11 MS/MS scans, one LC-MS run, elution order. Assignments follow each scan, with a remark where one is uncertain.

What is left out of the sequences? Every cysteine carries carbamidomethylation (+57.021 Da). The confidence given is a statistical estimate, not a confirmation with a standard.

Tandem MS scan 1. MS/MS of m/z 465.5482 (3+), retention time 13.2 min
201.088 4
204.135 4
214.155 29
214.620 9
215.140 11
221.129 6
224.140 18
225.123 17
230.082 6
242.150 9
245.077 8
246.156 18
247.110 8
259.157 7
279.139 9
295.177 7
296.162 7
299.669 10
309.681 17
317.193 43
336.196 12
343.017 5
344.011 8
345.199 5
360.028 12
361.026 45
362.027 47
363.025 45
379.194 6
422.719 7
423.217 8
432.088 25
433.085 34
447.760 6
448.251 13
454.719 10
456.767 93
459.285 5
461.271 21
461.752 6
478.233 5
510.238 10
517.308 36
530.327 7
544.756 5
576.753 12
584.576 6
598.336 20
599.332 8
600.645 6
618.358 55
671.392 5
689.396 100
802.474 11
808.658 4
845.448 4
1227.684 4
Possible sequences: {"ELDEYM[Oxidation]HGGK[Lactyl]K": "very low"}
Annotation: a2 215.140, b2-H2O 225.123, y5++ 299.669, y7-CH4SO++ 422.719, y7++ 454.719, y4 461.271, y8-H2O++ 510.238, y9-CH4SO++ 544.756, y9++ 576.753, y5 598.336

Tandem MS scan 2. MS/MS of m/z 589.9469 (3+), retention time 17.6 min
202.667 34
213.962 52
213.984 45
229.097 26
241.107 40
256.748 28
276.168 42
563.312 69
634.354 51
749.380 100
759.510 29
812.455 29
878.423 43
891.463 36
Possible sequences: {"SEDKESLTEDASK[Lactyl]TR": "low"}
Annotation: y2 276.168, y4 563.312, y5 634.354, y6 749.380, y7 878.423

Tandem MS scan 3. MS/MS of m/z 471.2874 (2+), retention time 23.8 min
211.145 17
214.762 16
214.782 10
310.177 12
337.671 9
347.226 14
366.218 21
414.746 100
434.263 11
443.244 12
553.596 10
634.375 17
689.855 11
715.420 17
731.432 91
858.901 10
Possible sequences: {"LPPTVSK[Lactyl]K": "medium", "LPPTVSKK[Lactyl]": "very low"}
These differ only in where the modification sits.
Source protein: Protein SPT2 homolog (SPTY2D1, Q68D10)
Annotation under the best match: b2 211.145, y2 347.226, y6++ 366.218, y7++ 414.746, y3 434.263, y5 634.375, y6 731.432

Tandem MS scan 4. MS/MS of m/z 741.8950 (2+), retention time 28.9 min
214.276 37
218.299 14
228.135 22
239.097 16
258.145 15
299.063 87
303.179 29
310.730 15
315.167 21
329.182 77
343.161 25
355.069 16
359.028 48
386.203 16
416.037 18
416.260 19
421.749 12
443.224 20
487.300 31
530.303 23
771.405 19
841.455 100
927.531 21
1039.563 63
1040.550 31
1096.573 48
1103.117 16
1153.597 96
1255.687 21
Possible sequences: {"AGK[Lactyl]GGPTPQEAIQR via the M+1 peak": "fairly high"}
Intensity explained: 55%
Source protein: Charged multivesicular body protein 4b (CHMP4B, Q9H444)
Annotation: internal GK[Lactyl] 258.145, y2 303.179, internal GK[Lactyl]G 315.167, b3 329.182, b4 386.203, y3 416.260, b5 443.224, y4 487.300, y7 841.455, y9 1039.563, y10 1096.573, y11 1153.597

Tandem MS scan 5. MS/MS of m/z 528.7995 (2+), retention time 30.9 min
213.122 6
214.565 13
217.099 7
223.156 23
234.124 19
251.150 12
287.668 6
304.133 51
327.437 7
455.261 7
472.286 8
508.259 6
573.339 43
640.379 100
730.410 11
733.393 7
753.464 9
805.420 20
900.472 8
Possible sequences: {"VGM[Oxidation]IPAPK[Lactyl]R": "low"}
Annotation: b3 304.133, y3-NH3 455.261, y3 472.286, y5 640.379, y6 753.464

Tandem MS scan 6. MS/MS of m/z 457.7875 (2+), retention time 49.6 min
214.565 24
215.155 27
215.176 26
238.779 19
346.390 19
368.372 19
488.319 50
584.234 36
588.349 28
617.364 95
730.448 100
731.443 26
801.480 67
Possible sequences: {"IALEK[Lactyl]LR": "medium", "IAIEK[Lactyl]IR": "very low", "LALEK[Lactyl]IR": "very low"}
I/L variants: identical fragment masses.
Annotation under the best match: y3 488.319, y4 617.364, y5 730.448, y6 801.480

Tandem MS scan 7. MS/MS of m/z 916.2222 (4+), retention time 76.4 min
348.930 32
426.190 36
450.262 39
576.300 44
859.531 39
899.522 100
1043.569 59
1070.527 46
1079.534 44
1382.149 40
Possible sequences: {"VTLQK[Lactyl]PGESSGEGLRPQMASSKNYGSPLISGSTPK via the M+1 peak": "very low", "VTLQKPGESSGEGLRPQMASSK[Lactyl]NYGSPLISGSTPK via the M+1 peak": "very low"}
These differ only in where the modification sits.
Annotation under the best match: y9++ 450.262, y6 576.300, y9 899.522, y11 1043.569

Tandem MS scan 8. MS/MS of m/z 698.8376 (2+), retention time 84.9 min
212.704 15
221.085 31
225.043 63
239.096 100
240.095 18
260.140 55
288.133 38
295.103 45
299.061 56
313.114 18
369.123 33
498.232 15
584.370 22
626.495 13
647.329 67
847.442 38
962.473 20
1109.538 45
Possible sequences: {"TWFDK[Lactyl]PNFNR": "low"}
Annotation: a2 260.140, b2 288.133, y5 647.329, y6 847.442, y7 962.473, y8 1109.538

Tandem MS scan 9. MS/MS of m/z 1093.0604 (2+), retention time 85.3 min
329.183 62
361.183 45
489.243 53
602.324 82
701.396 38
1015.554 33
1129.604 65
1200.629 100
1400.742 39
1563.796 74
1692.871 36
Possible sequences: {"SLQYEYK[Lactyl]ANSNLVLQADR via the M+1 peak": "fairly high"}
Intensity explained: 100%
Source protein: U5 small nuclear ribonucleoprotein 200 kDa helicase (SNRNP200, O75643)
Annotation: b3 329.183, y3 361.183, y4 489.243, y5 602.324, y6 701.396, y9 1015.554, y10 1129.604, y11 1200.629, y12 1400.742, y13 1563.796, y14 1692.871

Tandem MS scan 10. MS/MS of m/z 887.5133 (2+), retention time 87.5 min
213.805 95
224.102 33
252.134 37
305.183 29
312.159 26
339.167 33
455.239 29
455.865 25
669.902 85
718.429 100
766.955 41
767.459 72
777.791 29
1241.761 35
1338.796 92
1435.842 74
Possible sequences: {"SPGPPPPVGVK[Lactyl]TVALSAK": "very low", "SPGPPPPVGVKTVALSAK[Lactyl]": "very low"}
These differ only in where the modification sits.
Annotation under the best match: b3-H2O 224.102, internal PGP 252.134, y3 305.183, b4 339.167, y13++ 669.902, y14++ 718.429, y15++ 766.955, y15++ isotope 767.459, y13 1338.796, y14 1435.842

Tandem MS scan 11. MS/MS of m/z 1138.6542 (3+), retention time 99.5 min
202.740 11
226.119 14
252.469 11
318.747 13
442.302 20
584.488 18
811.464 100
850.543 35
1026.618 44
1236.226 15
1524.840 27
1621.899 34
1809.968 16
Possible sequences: {"ISTPQTNTVPIKPLISTPPVSSQPK[Lactyl]VSTPVVK via the M+1 peak": "low"}
Annotation: internal PQ 226.119, y4 442.302, y15++ 811.464, y9 1026.618, y23++ 1236.226, y14 1524.840, y15 1621.899, y17 1809.968

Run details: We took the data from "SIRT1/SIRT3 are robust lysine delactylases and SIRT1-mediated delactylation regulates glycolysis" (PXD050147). The analysed material came from Homo sapiens. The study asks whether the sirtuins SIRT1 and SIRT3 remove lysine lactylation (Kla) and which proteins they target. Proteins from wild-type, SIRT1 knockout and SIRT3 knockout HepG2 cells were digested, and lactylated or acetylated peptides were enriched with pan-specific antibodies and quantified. HepG2 cell lysates were digested in solution with trypsin. Peptides were enriched with pan anti-Kla or pan anti-Kac antibody beads in NETN buffer, eluted with 0.1% TFA, and analysed label-free on a Q Exactive HF. Conditions of this sample: strain: HepG2; material: cells; health: hepatoblastoma; genotype: SIRT1 knockout; extract: lysine lactylation peptide enrichment (pan anti-Kla). The digest was prepared with trypsin. Recorded with HCD fragmentation (instrument: Q Exactive HF).